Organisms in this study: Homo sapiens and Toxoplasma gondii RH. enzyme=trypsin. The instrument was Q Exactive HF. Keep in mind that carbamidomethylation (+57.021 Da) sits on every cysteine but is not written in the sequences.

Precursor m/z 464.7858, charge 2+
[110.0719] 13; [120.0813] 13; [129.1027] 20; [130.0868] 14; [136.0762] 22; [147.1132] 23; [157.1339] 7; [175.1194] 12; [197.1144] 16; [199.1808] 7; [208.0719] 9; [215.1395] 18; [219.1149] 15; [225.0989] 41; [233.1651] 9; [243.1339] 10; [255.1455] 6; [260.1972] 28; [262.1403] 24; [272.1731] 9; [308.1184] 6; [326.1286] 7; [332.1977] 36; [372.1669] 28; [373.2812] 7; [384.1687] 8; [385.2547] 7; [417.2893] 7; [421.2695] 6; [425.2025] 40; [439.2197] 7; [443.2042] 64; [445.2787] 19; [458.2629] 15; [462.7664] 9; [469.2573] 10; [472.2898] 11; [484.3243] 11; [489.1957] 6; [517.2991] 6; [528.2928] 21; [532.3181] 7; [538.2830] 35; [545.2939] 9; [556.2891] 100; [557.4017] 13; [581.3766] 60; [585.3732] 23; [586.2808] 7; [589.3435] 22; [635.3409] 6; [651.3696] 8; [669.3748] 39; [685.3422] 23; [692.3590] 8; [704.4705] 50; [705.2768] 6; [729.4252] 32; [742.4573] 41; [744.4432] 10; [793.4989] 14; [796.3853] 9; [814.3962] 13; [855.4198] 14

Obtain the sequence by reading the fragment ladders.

The precursor has m/z 464.7858 and charge 2+, which gives a neutral mass of 927.557 Da.

y ions, from the C-terminus, starting at water plus a proton (19.018):
y1 147.1132: +128.0954 = K
y2 260.1972: +113.0840 = L/I
y3 373.2812: +113.0840 = L/I
y5 557.4017: +184.1205 = a gap consistent with A + L/I
y6 704.4705: +147.0688 = F
Final y -> MH+: 224.09 = a gap consistent with H + S

b ladder, read from the N-terminal end, beginning with a proton (1.007):
b2 225.0989: +224.0916 = a gap consistent with H + S
b3 372.1669: +147.0680 = F
b4 443.2042: +71.0373 = A
b5 556.2891: +113.0849 = L/I
b6 669.3748: +113.0857 = L/I
What remains between the final b ion and the whole peptide (MH+, less water)? 241.18 = a gap consistent with K + L/I

From these steps alone: [gap 224.0916]FALLLK. Leu and Ile weigh the same, so both are written L.

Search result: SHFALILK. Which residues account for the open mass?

- SH: calculated 224.091, observed 224.0916
Its calculated mass is 927.554 Da, and the precursor gives 927.557.

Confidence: secure
Ions assigned:
110.0719 → imm(H)
120.0813 → imm(F)
129.1027 → y1-H2O+
130.0868 → y1-NH3+
147.1132 → y1+
219.1149 → int FA
225.0989 → b2+
260.1972 → y2+
332.1977 → int FAL
372.1669 → b3+
373.2812 → y3+
421.2695 → y7++
443.2042 → b4+
445.2787 → int FALI
469.2573 → int HFAL
528.2928 → a5+
538.2830 → b5-H2O+
556.2891 → b5+
557.4017 → y5+
669.3748 → b6+
704.4705 → y6+